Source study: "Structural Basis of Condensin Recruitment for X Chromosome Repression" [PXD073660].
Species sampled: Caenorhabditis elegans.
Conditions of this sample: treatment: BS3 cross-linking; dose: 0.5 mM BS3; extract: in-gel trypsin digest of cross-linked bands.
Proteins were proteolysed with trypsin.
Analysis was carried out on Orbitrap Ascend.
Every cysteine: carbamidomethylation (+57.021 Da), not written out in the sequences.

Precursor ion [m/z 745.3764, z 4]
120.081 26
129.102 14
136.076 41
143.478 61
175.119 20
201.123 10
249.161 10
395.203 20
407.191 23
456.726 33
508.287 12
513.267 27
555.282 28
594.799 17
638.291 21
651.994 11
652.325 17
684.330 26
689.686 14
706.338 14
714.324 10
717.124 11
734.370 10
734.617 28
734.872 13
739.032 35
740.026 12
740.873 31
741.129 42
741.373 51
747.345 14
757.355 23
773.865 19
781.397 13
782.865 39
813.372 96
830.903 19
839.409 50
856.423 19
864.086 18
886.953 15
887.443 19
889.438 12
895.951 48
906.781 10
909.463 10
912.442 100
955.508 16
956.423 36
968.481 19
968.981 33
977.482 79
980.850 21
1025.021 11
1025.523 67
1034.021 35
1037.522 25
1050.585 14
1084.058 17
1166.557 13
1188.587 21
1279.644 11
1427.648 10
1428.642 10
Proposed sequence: DRPSVEEVIYLLAATELVHVDSDKNK with a potassium ion in place of a proton (+37.956 Da); the site is not settled 0.40
Ions assigned: 129.102 -> y1-H2O; 136.076 -> Y immonium; 407.191 -> b7++; 456.726 -> b8++; 513.267 -> b9++; 555.282 -> b5; 594.799 -> b10++; 651.994 -> y17+++; 652.325 -> y17+++ iso1; 684.330 -> b6; 689.686 -> y18+++; 706.338 -> y6; 740.873 -> p-H2O++++; 741.129 -> p-NH3++++; 741.373 -> p-NH3++++ iso1; 747.345 -> y13++; 773.865 -> y14-H2O++; 782.865 -> y14++; 813.372 -> b7; 830.903 -> y15-NH3++; 839.409 -> y15++; 864.086 -> b23+++; 886.953 -> y16-H2O++; 887.443 -> y16-NH3++; 895.951 -> y16++; 906.781 -> b24+++; 912.442 -> b8; 968.481 -> y17-H2O++; 968.981 -> y17-NH3++; 977.482 -> y17++; 1025.021 -> y18-H2O++; 1025.523 -> b9; 1034.021 -> y18++; 1188.587 -> b10